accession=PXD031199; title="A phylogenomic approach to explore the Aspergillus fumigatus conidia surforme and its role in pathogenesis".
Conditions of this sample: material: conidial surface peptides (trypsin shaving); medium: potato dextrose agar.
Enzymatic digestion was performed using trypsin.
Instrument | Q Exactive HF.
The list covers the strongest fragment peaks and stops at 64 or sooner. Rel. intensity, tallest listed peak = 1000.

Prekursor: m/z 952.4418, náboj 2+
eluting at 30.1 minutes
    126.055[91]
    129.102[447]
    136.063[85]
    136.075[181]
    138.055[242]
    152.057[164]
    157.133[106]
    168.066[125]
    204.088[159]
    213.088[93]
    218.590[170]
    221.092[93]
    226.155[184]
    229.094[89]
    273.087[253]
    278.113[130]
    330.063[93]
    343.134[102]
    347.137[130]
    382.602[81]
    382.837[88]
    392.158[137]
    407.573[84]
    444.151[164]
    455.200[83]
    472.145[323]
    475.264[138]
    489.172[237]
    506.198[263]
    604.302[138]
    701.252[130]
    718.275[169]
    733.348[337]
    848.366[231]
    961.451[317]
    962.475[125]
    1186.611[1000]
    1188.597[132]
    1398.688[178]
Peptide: YGGNNPDPKLDEETARQ, 99%
Calculated mass: 1902.8708 Da
Error: -0.9 ppm
Intensity explained: 57%
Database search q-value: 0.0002
From protein: Probable peptide transporter ptr2 (ALT_9403, A0AAN5YKM8)
Position in protein: 608-624
Labelled peaks: y10 at 1186.611 | y6 at 733.348 | y8 at 961.451 | b5 at 506.198 | b5-NH3 at 489.172 | y7 at 848.366 | int(PK) at 226.155 | imm Y at 136.075 | y12 at 1398.688 | b7 at 718.275 | y4 at 475.264 | y5 at 604.302 | b4 at 392.158 | b3 at 278.113 | b7-NH3 at 701.252 | int(GGNN) at 343.134 | int(PD) at 213.088 | b2 at 221.092 | int(NN) at 229.094